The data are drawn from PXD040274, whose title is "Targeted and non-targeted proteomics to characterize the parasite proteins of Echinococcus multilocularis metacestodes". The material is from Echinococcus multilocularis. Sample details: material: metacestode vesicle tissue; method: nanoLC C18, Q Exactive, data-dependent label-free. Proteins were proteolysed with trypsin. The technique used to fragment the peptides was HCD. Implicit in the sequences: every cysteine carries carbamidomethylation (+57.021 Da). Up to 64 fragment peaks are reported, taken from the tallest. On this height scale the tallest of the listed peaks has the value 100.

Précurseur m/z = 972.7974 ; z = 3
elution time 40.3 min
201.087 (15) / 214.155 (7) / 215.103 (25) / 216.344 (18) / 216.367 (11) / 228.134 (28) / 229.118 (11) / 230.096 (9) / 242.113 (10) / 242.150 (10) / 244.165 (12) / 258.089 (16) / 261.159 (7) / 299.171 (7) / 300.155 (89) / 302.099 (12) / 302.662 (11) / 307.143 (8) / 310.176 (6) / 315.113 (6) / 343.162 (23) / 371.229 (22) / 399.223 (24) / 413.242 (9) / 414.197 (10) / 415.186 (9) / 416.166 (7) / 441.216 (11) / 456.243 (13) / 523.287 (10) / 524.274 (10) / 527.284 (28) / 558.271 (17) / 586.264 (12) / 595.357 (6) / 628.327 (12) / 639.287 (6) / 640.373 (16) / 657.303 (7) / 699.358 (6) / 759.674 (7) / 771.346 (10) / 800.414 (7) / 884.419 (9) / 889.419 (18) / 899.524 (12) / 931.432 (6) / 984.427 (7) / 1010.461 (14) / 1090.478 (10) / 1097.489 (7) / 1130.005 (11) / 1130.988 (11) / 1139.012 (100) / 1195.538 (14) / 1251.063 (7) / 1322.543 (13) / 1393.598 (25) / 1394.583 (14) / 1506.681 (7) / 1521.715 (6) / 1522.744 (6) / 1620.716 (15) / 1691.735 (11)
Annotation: 1139.012 y20 2+, 300.155 b3, 527.284 b5, 228.134 int VQ, 1393.598 y11, 215.103 int DV, 399.223 b4, 343.162 int DVQ, 371.229 a4, 889.419 y6, 640.373 b6, 258.089 int PC, 1620.716 y13, 1195.538 y21 2+, 1010.461 y18 2+, 1322.543 y10, 456.243 int LDVQ, 586.264 int PCGTGL, 1691.735 y14, 229.118 int LD, 1130.005 y20-H2O 2+, 441.216 y3, 1090.478 y19 2+, 242.150 int QL, 230.096 int PC-CO, 1506.681 y12, 299.171 int LAN, 1251.063 y22-NH3 2+, 214.155 int QL-CO, 931.432 y16 2+, 310.176 y2, 315.113 int PCG
Candidates, best first:
  ALDVQLPCGTGLANIACASDRYEMYK, probability 0.99
PTMs: only the fixed ones
Calculated monoisotopic mass: 2915.3616 Da
Mass error: +3.0 ppm
Bond coverage: 15 of 25
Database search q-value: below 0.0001
Organism: Echinococcus multilocularis
Order not fixed by the main ion series: A1-D3, G9-T10, G11-L12, C17-D20, R21-E23, Y25-K26